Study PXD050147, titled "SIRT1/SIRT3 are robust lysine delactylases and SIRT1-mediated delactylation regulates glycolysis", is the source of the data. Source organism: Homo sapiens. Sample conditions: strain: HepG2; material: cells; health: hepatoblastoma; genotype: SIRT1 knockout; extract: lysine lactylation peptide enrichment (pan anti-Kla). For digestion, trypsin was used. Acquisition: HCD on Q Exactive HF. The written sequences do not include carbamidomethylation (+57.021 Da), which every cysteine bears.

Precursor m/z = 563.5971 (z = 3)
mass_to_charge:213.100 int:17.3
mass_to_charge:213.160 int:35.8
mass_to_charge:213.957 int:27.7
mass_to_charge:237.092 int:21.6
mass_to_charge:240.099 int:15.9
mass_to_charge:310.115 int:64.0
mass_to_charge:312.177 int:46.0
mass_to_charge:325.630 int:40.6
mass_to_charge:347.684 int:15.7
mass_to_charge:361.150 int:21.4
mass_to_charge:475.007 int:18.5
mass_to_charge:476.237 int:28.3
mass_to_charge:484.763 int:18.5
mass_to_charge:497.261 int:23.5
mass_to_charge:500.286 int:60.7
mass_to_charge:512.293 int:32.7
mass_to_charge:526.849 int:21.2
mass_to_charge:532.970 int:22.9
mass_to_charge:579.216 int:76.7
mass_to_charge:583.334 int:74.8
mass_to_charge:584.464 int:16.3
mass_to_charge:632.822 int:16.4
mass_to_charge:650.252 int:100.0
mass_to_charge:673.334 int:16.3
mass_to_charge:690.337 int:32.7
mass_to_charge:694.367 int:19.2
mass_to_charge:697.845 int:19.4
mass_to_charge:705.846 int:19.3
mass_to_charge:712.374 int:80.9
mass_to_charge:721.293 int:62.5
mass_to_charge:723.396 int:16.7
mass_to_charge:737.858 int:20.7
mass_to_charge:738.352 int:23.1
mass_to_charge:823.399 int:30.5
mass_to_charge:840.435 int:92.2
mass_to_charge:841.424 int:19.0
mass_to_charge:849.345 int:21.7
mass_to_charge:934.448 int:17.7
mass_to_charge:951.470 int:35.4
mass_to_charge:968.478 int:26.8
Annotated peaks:
312.177  y(2) +HR
512.293  y(3) +K(+72.02)
583.334  y(4) +A
712.374  y(5) +E
840.435  y(6) +Q
968.478  y(7) +Q
690.337  y(12)^2
310.115  b(3) +HGD
579.216  b(6) +PGD
650.252  b(7) +A
325.630  b(7)^2
721.293  b(8) +A
361.150  b(8)^2
849.345  b(9) +Q
694.367  y(5)-18
347.684  y(5)-18^2
823.399  y(6)-17
951.470  y(7)-17
476.237  y(7)-17^2
Leading candidate: HGDPGDAAQQEAK(+72.02)HR [0.90]
Molecular formula: C68H105N25O26 | Calculated monoisotopic mass: 1687.7663 Da | Precursor error: +1.9 ppm | Explained intensity: 66% | Bonds covered: 9 of 14 | From protein: Programmed cell death protein 5 (PDCD5, O14737) | Neutral mass: 1687.769 Da